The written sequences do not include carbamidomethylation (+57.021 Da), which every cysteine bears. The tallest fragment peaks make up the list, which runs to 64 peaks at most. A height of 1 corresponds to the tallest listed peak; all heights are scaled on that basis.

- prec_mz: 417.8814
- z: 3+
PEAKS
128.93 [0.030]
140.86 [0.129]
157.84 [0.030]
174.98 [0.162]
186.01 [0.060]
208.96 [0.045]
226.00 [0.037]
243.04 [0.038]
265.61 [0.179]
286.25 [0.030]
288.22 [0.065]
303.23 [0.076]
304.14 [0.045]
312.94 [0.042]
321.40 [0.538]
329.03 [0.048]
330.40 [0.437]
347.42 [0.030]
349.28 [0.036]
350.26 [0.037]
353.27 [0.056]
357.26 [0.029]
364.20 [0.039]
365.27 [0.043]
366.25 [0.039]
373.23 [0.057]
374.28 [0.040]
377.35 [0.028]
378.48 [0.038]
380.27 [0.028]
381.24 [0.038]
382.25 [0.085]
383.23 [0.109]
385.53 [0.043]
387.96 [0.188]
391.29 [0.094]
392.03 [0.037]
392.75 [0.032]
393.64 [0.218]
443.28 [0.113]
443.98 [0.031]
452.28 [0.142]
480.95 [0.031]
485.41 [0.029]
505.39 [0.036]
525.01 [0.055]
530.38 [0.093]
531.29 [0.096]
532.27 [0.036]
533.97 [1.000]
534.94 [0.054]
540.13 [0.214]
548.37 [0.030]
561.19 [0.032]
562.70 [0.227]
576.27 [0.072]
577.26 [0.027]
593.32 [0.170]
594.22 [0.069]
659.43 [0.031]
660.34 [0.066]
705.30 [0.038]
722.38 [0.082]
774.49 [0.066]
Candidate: AS[Phospho]NIQAGRAKR, confident, 98%
Bonds covered: 3 of 10 | Observed mass: 1250.622 Da | Residues whose order the peaks leave open: A1-I4, Q5-G7, R8-A9, K10-R11
Peak labels: 303.23 (y2); 530.38 (y4); 265.61 (y4(2+)); 393.64 (y7(2+)); 722.38 (b7); 357.26 (y3-NH3); 576.27 (b5-H2O)

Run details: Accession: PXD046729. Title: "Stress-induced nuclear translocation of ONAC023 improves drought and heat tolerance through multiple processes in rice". Source species: Oryza sativa. The study asks how the rice NAC transcription factor ONAC023 is moved into the nucleus under drought and heat stress. Anti-FLAG immunoprecipitation followed by mass spectrometry was done on seedlings of a line overexpressing FLAG-tagged ONAC023 and on wild-type seedlings, after drought or heat stress, in two repeats, to find interacting proteins. Recorded for this sample: strain: Zhonghua 11 (japonica); material: seedlings; extract: anti-FLAG immunoprecipitation, in-gel trypsin digest. Analysis was carried out on LTQ Orbitrap Velos. The fragment scans are low resolution (about ±0.5 m/z).